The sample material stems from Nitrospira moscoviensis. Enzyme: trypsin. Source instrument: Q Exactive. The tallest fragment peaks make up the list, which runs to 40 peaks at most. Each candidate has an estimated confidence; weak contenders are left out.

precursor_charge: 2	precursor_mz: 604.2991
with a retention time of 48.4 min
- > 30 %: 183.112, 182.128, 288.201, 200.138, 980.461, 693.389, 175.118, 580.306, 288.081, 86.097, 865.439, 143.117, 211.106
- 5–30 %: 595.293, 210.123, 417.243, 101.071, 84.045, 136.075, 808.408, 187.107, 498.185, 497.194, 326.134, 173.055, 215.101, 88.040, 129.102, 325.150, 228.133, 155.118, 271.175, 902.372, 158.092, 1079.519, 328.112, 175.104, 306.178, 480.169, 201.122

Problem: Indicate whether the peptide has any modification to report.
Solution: No, none to report.

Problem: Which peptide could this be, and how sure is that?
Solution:
  QVDGDLYEIR, near certain

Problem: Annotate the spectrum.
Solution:
175.118  y1
288.201  y2
417.243  y3
580.306  y4
693.389  y5
808.408  y6
865.439  y7
980.461  y8
228.133  b2
158.092  y1-NH3
271.175  y2-NH3
210.123  b2-H2O
211.106  b2-NH3
325.150  b3-H2O
326.134  b3-NH3
497.194  b5-H2O
498.185  b5-NH3
101.071  a1
200.138  a2
595.293  precursor-H2O^2
173.055  internal DG
187.107  internal VD-CO
215.101  internal VD
288.081  internal DGD
84.045  imm(E-H2O)
86.097  imm(L/I)
88.040  imm(D)
136.075  imm(Y)

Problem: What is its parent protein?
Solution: Uncharacterized protein (NITMOv2_1741, A0A0K2GB14), residues 114 to 123.

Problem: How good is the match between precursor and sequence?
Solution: That is an error of -3.7 ppm, since the calculated m/z is 604.3013.

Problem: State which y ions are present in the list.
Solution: y1, y2, y3, y4, y5, y6, y7 and y8.